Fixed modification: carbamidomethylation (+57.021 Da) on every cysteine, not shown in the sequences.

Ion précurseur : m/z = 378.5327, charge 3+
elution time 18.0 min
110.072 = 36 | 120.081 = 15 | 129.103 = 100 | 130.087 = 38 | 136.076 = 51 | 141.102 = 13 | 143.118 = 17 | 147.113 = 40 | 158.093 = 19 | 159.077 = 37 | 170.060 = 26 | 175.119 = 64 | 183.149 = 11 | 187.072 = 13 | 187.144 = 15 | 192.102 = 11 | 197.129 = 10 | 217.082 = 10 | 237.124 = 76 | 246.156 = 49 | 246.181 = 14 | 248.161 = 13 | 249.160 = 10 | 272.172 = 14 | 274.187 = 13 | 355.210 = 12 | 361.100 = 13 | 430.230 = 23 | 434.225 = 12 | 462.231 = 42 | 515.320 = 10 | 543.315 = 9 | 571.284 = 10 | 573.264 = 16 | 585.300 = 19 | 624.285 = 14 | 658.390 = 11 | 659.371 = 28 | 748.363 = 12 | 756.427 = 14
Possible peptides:
#1 KVSDLESEAR - almost certain
Mods: none
Chemical formula: C46H80N14O19
Monoisotopic mass: 1132.5724 Da
Precursor error: +3.4 ppm
Explained intensity: 24%
Bonds covered: 5 of 9
Measured neutral mass: 1132.576 Da
Order taken from the database: K1-D4, S7-E8
Assignments:
y1-NH3 158.093
y1 175.119
y2 246.156
b4 430.230
y4 462.231
a5 515.320
b5 543.315
y5-H2O 573.264

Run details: organism=Mus musculus. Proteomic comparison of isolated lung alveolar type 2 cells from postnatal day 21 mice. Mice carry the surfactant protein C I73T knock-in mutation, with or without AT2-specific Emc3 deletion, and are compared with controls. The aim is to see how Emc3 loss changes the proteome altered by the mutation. Experimental condition: strain: C57BL/6J; material: isolated lung alveolar type 2 cells; genotype: Sftpc I73T knock-in (I73T/CreERT). Digested with trypsin. Measured on Q Exactive HF (HCD).